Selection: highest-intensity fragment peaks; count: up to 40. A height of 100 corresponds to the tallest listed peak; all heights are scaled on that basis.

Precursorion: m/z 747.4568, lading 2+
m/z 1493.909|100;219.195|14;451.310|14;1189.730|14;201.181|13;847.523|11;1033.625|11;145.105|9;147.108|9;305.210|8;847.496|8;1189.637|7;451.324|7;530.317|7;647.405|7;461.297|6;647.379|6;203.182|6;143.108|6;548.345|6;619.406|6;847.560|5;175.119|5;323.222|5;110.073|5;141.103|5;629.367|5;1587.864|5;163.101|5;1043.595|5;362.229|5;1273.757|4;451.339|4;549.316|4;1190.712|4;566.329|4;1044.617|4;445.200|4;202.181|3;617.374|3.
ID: (+304.21)-GVSVPALDK(+304.21)
How sure: very strong, 98%
PTMs: an iTRAQ 8-plex tag on the N-terminus and an iTRAQ 8-plex tag on K9
Cleavages seen: 5 of 8
Species: Arachis hypogaea
Peaks accounted for: 451.324 -> y1 | 847.523 -> y5 | 1033.625 -> y7 | 362.229 -> b1 | 461.297 -> b2 | 548.345 -> b3 | 647.405 -> b4 | 1043.595 -> b8 | 549.316 -> y2-NH3 | 530.317 -> b3-H2O | 619.406 -> a4

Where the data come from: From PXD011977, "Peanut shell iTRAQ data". Taxonomy: Arachis hypogaea. Conditions of this sample: run type: fraction series; material: shell; extract: high-pH reversed-phase peptide fraction; itraq channels: mixed treatment conditions. Digest: trypsin. Data acquired on TripleTOF 5600.